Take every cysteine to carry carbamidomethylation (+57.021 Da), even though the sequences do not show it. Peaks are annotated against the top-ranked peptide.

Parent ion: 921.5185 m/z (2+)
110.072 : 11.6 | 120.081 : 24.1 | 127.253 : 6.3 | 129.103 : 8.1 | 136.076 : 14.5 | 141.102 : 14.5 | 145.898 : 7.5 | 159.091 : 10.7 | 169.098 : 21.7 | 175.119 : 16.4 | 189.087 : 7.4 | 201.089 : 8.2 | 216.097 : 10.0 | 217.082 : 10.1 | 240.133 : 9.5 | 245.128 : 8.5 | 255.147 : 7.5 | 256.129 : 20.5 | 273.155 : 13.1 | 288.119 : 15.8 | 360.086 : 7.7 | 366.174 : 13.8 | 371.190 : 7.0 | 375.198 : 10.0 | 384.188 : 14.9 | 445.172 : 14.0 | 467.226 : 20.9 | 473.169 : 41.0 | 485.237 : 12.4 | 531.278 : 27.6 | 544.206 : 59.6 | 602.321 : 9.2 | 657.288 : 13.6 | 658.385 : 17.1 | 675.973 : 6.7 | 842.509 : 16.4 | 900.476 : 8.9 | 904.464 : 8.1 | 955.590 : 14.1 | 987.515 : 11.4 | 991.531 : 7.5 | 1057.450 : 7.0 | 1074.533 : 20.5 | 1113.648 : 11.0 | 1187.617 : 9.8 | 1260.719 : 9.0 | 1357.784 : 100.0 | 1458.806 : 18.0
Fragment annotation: {"y1": 175.119, "y3": 375.198, "y6": 658.385, "y8": 842.509, "y9": 955.590, "y11": 1113.648, "y12": 1260.719, "y13": 1357.784, "y14": 1458.806, "b2": 169.098, "b3": 256.129, "b4": 384.188, "b5": 485.237, "b4-H2O": 366.174, "b5-H2O": 467.226, "a2": 141.102, "internal AE": 201.089, "internal SQ": 216.097, "internal PF": 245.128, "imm. F": 120.081}
Peptide: PASQTPFSALAIAVLAER
Est. probability: 0.90
Also possible: n/a
Elemental formula: C83H136N22O25
Error: +9.6 ppm
Explained intensity: 50%
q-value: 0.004
Residues whose order the peaks leave open: P1-A2, S8-A9, A11-I12, A13-L15, A16-E17

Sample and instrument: The enzyme used for digestion was trypsin. MS2 spectra: HCD, acquired on Q Exactive.